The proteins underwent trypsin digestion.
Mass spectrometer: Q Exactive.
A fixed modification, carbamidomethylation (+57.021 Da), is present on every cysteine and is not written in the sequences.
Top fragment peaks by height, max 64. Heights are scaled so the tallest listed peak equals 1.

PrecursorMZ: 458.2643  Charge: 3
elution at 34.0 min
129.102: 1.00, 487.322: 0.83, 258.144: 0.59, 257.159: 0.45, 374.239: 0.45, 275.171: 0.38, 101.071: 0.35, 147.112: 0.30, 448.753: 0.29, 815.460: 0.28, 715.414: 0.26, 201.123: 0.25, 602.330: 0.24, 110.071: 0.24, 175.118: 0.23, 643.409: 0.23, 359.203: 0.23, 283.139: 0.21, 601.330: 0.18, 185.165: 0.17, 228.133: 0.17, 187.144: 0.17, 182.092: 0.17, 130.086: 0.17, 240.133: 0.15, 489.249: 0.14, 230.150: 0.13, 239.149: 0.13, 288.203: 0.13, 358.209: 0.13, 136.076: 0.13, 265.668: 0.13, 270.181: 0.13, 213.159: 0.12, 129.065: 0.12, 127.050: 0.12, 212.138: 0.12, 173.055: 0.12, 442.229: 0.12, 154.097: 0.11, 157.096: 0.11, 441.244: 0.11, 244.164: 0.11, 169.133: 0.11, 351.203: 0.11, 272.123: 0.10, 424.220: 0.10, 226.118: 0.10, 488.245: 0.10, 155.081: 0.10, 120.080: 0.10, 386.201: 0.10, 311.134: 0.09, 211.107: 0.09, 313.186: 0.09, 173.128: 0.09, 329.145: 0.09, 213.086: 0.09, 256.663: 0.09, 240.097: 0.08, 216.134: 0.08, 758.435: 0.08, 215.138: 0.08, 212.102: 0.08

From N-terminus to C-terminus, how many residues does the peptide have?
The peptide has 13 residues.

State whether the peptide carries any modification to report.
No, none.

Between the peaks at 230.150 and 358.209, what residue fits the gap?
Observed 128.059, residue mass 128.059, matched to glutamine (Q).

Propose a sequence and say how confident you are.
1) TKQTVGDGVLVQK 99%

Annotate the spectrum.
- 101.071: imm. Q
- 129.102: y1-H2O
- 130.086: y1-NH3
- 147.112: y1
- 212.138: b2-H2O
- 230.150: b2
- 244.164: y4^2
- 257.159: y2-H2O
- 258.144: y2-NH3
- 270.181: internal GVL
- 272.123: internal VGD
- 275.171: y2
- 329.145: internal VGDG
- 358.209: b3
- 374.239: y3
- 386.201: internal QTVG
- 441.244: b4-H2O
- 442.229: b4-NH3
- 487.322: y4
- 643.409: y6
- 758.435: y7
- 815.460: y8
Likely interfering peptide: QAIIEPSR (2+, m/z 457.26): y1 175.118, b3 313.186, y3 359.203, y4 488.245, y5 601.330